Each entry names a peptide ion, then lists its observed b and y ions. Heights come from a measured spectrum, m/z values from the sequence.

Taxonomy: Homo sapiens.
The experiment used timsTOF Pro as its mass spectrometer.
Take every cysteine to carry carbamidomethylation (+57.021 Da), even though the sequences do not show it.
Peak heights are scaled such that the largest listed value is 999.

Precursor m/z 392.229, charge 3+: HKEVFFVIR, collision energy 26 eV
288.203 <585> (y2)
387.271 <505> (y3)
395.204 <397> (b3)
494.272 <346> (b4)
519.311 <517> (y8^2)
534.340 <999> (y4)
641.341 <386> (b5)
681.408 <443> (y5)

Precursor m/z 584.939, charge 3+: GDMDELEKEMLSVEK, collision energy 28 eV
375.224 <425> (y3)
419.123 <628> (b4)
462.256 <999> (y4)
482.263 <539> (y8^2)
546.784 <736> (y9^2)
548.166 <293> (b5)
575.340 <502> (y5)
603.326 <502> (y10^2)
661.250 <395> (b6)
667.847 <485> (y11^2)
706.380 <395> (y6)
725.361 <652> (y12^2)
790.881 <490> (y13^2)
835.423 <185> (y7)
848.394 <287> (y14^2)
1092.561 <60> (y9)

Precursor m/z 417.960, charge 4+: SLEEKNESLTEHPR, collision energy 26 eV
320.164 <619> (y5^2)
409.231 <516> (y3)
459.214 <793> (b8^2)
538.273 <491> (y4)
639.321 <507> (y5)
752.405 <174> (y6)
839.437 <325> (y7)
968.480 <999> (y8)

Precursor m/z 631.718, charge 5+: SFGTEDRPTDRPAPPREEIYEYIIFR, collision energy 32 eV
322.187 <981> (y2)
435.271 <619> (y3)
548.355 <460> (y4)
631.792 <601> (b11^2)
680.318 <407> (b12^2)
687.851 <539> (y10^2)
711.419 <796> (y5)
765.901 <592> (y11^2)
793.348 <690> (b7)
840.461 <787> (y6)
862.954 <804> (y13^2)
890.400 <248> (b8)
946.999 <999> (y15^2)
1003.525 <495> (y7)
1019.982 <513> (b18^2)
1082.563 <345> (y17^2)
1106.475 <345> (b10)

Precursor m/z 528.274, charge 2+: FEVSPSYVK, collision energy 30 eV
246.181 <364> (y2)
277.118 <367> (b2)
376.187 <410> (b3)
409.245 <240> (y3)
463.219 <74> (b4)
593.329 <632> (y5)
680.361 <999> (y6)
779.430 <374> (y7)
908.472 <364> (y8)